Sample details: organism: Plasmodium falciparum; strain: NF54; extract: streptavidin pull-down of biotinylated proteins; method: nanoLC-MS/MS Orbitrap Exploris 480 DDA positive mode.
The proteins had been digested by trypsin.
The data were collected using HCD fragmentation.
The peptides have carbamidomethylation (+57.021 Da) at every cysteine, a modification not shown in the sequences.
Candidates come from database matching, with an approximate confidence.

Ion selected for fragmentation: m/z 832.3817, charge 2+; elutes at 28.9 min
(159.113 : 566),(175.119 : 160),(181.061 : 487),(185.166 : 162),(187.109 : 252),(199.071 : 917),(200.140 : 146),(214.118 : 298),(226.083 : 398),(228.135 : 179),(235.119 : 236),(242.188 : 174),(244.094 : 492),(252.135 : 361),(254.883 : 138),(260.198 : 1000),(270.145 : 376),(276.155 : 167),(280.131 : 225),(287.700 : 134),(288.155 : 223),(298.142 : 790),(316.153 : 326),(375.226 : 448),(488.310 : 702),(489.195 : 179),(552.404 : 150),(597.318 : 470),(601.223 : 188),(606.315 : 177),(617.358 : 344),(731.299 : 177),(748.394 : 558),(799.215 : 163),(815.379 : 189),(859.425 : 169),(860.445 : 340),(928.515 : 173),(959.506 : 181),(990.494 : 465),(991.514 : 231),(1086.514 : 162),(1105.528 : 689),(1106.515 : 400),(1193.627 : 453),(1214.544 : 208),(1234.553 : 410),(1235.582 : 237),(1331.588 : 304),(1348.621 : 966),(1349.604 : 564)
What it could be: {"[+42.0106]-SSVNEDNQMELDLK": "99%"}
Modified residues: acetylation on the N-terminus
Bonds covered: 9 of 13
Observed mass: 1662.749 Da
Stretches of unproven order: S1-V3, N7-Q8, L13-K14
What each peak is:
  159.113 int. SV-CO
  187.109 int. SV
  199.071 b2-H2O
  214.118 int. VN
  226.083 int. NE-H2O
  242.188 y2-H2O
  244.094 int. NE
  260.198 y2
  288.155 a3
  298.142 b3-H2O
  316.153 b3
  375.226 y3
  488.310 y4
  617.358 y5
  748.394 y6
  859.425 y7-NH3
  990.494 y8
  1105.528 y9
  1234.553 y10
  1331.588 y11-NH3
  1348.621 y11